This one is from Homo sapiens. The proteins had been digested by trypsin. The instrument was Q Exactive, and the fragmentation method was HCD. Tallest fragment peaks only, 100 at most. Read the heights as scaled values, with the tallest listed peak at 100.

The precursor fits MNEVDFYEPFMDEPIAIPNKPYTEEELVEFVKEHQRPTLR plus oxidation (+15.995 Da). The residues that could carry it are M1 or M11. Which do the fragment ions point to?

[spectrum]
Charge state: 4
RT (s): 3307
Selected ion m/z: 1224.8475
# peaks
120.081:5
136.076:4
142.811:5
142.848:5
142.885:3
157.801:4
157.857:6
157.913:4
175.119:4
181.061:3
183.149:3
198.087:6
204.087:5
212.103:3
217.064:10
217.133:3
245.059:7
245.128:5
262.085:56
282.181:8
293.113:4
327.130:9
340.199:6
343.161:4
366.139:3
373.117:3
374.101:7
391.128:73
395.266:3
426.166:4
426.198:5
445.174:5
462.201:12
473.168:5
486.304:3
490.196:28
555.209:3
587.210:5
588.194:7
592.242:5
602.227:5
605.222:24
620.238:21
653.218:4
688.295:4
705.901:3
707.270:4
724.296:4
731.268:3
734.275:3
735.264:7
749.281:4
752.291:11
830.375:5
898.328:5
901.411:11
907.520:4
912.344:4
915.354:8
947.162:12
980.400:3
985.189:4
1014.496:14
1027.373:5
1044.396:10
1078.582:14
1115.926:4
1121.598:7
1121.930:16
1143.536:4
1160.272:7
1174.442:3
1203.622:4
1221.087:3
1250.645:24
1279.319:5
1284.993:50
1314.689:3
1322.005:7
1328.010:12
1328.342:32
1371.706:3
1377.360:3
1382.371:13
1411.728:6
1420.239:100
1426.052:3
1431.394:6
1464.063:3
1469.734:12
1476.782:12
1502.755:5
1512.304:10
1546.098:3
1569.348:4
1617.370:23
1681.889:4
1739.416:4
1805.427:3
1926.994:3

M1 carries the modification: M[Oxidation]NEVDFYEPFMDEPIAIPNKPYTEEELVEFVKEHQRPTLR. When tested against b2 at 262.085, b3 at 391.128 and y32^3+ at 1284.993, the placement at M1 holds and the placement at M11 does not.

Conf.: very high, 99%
Peak identities:
ion	m/z
immonium F	120.081
immonium Y	136.076
y1	175.119
b2-CH4SO	198.087
internal PN	212.103
internal PF-CO	217.133
b2-NH3	245.059
internal PF	245.128
b2	262.085
internal PIA	282.181
internal YE	293.113
b3-CH4SO	327.130
internal PNK	340.199
internal NEV	343.161
b3-H2O	373.117
b3-NH3	374.101
b3	391.128
internal PIAI	395.266
internal DFY	426.166
b4-CH4SO	426.198
a4	462.201
b4-NH3	473.168
y4	486.304
b4	490.196
internal DFYE	555.209
b5-H2O	587.210
b5-NH3	588.194
b5	605.222
internal PFMDE	620.238
b6-CH4SO	688.295
y11^2+	705.901
a6	724.296
b6-H2O	734.275
b6-NH3	735.264
b6	752.291
b7-NH3	898.328
y7	907.520
b7	915.354
y23^3+	947.162
b8-CH4SO	980.400
b8-NH3	1027.373
b8	1044.396
y27^3+	1078.582
y28^3+	1121.598
y28^3+ isotope	1121.930
y30^3+	1203.622
y20^2+	1250.645
y32^3+	1284.993
y21^2+	1314.689
y33^3+	1328.010
y33^3+ isotope	1328.342
y22^2+	1371.706
y34^3+	1382.371
y23-NH3^2+	1411.728
y23^2+	1420.239
y35^3+	1431.394
y36^3+	1469.734
y24^2+	1476.782
y37^3+	1502.755
y25^2+	1512.304
y27^2+	1617.370
y28^2+	1681.889
y29^2+	1739.416
y32^2+	1926.994